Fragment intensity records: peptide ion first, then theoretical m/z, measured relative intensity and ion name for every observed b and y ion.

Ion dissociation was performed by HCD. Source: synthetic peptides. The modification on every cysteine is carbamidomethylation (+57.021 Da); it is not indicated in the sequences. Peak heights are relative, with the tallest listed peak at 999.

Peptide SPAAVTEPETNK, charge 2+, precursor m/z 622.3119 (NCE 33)
185.09	480	b2
256.13	719	b3
261.16	110	y2
327.17	639	b4
362.20	220	y3
426.23	170	b5
527.28	20	b6
578.80	110	y11++
588.30	999	y5
717.34	140	y6
818.39	739	y7
917.46	519	y8
988.49	460	y9
1059.53	320	y10

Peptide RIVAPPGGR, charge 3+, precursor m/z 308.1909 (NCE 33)
175.12	210	y1
193.61	60	y4++
232.14	30	y2
242.14	50	y5++
270.19	140	b2
289.16	190	y3
369.26	350	b3
386.21	999	y4
440.30	709	b4
483.27	90	y5

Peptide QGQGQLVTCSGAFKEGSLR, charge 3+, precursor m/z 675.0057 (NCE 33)
175.12	110	y1
186.09	290	b2
288.20	10	y2
314.15	110	b3
345.20	40	y6++
371.17	150	b4
418.73	60	y7++
432.26	250	y4
454.25	30	y8++
482.76	60	y9++
526.28	130	y10++
561.30	320	y5
606.30	350	y11++
656.82	999	y12++
689.39	250	y6
706.35	559	y13++
762.90	360	y14++
826.92	40	y15++
836.46	280	y7
855.44	190	y16++
907.50	100	y8
919.46	40	y17++
947.98	40	y18++
964.52	260	y9
1051.55	310	y10
1211.58	180	y11
1312.63	250	y12
1411.70	60	y13

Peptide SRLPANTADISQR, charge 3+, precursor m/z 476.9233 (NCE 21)
175.12	20	y1
227.64	20	b4++
244.14	10	b2
252.15	50	y4++
263.16	10	b5++
303.18	40	y2
309.66	30	y5++
320.18	50	b6++
345.18	40	y6++
357.22	60	b3
370.71	420	b7++
390.21	410	y3
395.71	50	y7++
406.22	150	b8++
452.73	10	y8++
463.74	120	b9++
503.29	240	y4
520.28	30	b10++
525.31	130	b5
618.32	999	y5
639.36	180	b6
689.36	240	y6
740.40	110	b7
790.41	50	y7
811.44	30	b8
926.47	80	b9

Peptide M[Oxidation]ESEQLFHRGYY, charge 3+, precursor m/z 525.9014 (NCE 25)
182.08	90	y1
277.09	110	b2
345.14	40	y2
348.17	80	y5++
421.70	140	y6++
478.24	150	y7++
542.27	90	y8++
558.27	40	y4
606.79	150	y9++
616.28	20	b10++
621.22	70	b5
650.31	999	y10++
695.33	260	y5
697.81	50	b11++
714.83	300	y11++
734.30	50	b6
842.39	160	y6
955.48	50	y7

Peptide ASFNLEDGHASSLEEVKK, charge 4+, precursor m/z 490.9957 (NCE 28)
147.11	270	y1
159.08	350	b2
275.21	160	y2
316.68	50	y5++
374.28	90	y3
376.54	40	y10+++
395.55	60	y11+++
416.74	40	y7++
420.19	40	b4
433.89	70	y12+++
476.90	80	y13+++
495.78	30	y9++
503.32	170	y4
514.60	230	y14+++
533.27	110	b5
552.61	80	y15+++
564.31	130	y10++
592.82	240	y11++
601.64	120	y16+++
632.36	210	y5
650.33	759	y12++
714.85	999	y13++
745.45	60	y6
771.39	809	y14++
828.42	709	y15++
832.48	70	y7
919.51	150	y8
990.55	170	y9

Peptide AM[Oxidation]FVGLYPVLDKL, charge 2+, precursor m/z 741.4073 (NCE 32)
219.08	999	b2
260.20	150	y2
366.15	599	b3
375.22	140	y3
465.22	60	b4
488.31	190	y4
522.24	40	b5
635.32	60	b6
684.43	629	y6
798.39	20	b7
847.49	230	y7
960.58	70	y8
1017.60	509	y9
1116.67	180	y10
1263.73	220	y11

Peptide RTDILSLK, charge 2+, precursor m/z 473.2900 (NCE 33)
147.11	999	y1
260.20	310	y2
343.70	70	b6++
347.23	170	y3
373.18	350	b3
486.27	490	b4
573.40	80	y5
599.35	430	b5
686.38	929	b6
789.47	40	y7
799.47	310	b7

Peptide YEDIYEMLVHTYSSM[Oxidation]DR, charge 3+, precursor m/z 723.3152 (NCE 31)
175.12	192	y1
293.11	922	b2
408.14	999	b3
506.71	256	y8++
521.22	269	b4
524.21	64	y4
556.25	64	y9++
611.25	102	y5
612.79	77	y10++
678.31	218	y11++
742.83	205	y12++
774.31	192	y6
824.36	717	y13++
875.36	384	y7
880.90	166	y14++
938.42	577	y15++
1002.94	154	y16++
1012.42	589	y8
1111.48	218	y9
1224.57	90	y10
1355.61	51	y11

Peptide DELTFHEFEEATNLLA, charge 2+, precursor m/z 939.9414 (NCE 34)
203.14	480	y2
245.08	999	b2
316.22	50	y3
358.16	350	b3
459.21	260	b4
510.23	30	b8++
574.75	290	b9++
606.28	40	b5
639.27	709	b10++
674.79	220	b11++
725.31	300	b12++
743.34	400	b6
782.33	60	b13++
838.88	539	b14++
872.38	569	b7
1019.45	569	b8
1148.49	839	b9
1277.53	739	b10
1348.57	400	b11
1449.62	60	b12
1563.66	60	b13

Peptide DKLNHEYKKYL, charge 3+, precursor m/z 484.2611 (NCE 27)
132.10	166	y1
244.13	83	b2
295.17	166	y2
304.66	83	b5++
357.71	83	y5++
369.18	166	b6++
490.76	83	y7++
547.79	250	y8++
578.81	166	b9++
604.33	999	y9++
660.34	166	b10++
714.42	166	y5